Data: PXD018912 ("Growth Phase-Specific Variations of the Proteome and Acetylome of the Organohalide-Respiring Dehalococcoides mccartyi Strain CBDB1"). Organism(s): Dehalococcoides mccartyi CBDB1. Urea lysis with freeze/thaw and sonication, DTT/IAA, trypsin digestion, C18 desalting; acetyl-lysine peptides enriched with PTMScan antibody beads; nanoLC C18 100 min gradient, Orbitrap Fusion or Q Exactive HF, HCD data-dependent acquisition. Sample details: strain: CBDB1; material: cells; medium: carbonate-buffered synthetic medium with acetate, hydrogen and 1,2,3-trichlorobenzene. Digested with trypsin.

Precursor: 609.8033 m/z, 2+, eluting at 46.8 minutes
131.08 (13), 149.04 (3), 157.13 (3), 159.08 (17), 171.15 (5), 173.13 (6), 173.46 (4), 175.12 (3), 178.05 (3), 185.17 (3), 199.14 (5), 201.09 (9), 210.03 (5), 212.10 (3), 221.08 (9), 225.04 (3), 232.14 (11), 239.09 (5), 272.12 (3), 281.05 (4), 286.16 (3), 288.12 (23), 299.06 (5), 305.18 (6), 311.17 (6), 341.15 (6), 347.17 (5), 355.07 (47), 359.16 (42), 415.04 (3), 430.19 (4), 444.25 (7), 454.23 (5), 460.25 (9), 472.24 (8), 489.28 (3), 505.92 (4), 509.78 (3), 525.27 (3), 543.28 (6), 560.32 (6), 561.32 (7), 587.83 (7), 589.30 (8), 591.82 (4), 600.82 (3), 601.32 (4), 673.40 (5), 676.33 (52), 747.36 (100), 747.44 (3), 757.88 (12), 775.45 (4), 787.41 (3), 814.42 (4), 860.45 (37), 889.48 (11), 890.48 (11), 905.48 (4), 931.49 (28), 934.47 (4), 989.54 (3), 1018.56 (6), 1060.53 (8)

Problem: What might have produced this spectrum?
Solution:
1. SAEAIASEIDGR, firm, 99%

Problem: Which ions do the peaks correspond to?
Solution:
| m/z | ion |
|---|---|
| 175.12 | y1 |
| 232.14 | y2 |
| 347.17 | y3 |
| 460.25 | y4 |
| 589.30 | y5 |
| 676.33 | y6 |
| 747.36 | y7 |
| 860.45 | y8 |
| 931.49 | y9 |
| 1060.53 | y10 |
| 159.08 | b2 |
| 288.12 | b3 |
| 359.16 | b4 |
| 472.24 | b5 |
| 543.28 | b6 |
| 341.15 | b4-H2O |
| 454.23 | b5-H2O |
| 525.27 | b6-H2O |
| 131.08 | a2 |
| 444.25 | a5 |
| 201.09 | int AE |
| 272.12 | int AEA |